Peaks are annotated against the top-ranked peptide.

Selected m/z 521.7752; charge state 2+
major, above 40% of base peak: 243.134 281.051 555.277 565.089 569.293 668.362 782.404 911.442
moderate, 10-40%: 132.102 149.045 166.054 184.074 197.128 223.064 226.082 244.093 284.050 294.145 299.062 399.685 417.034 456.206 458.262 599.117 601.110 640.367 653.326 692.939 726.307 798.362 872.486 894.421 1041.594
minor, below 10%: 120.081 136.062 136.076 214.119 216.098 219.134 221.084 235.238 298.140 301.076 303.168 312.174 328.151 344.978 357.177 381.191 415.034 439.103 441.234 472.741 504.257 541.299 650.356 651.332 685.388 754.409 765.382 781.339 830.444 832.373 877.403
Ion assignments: 132.102 is y1; 441.234 is b4; 569.293 is b5; 668.362 is b6; 782.404 is b7; 911.442 is b8; 243.134 is y2-18; 357.177 is y3-18; 650.356 is b6-18; 651.332 is b6-17; 765.382 is b7-17; 894.421 is b8-17; 541.299 is a5; 640.367 is a6; 754.409 is a7; 328.151 is PTE internal; 456.206 is PTEQ internal; 555.277 is PTEQV internal
Proposed peptides:
  IPTEQVNEL (very strong)
Modified residues: none; Elemental formula: C45H75N11O17; Monoisotopic mass: 1041.5342 Da; Error: +1.5 ppm; Matched intensity: 46%; Cleavages seen: 5 of 8; Neutral mass: 1041.536 Da; Stretches of unproven order: I1-E4

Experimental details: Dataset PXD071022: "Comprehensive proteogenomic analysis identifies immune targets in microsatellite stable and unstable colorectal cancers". The sample was prepared from Homo sapiens. Recorded for this sample: material: primary tumor tissue (rectum); clinical group: rectum adenocarcinoma; extract: HLA class I peptides (W6/32 immunoprecipitation). No protease was added before measurement. Which instrument? Orbitrap Ascend.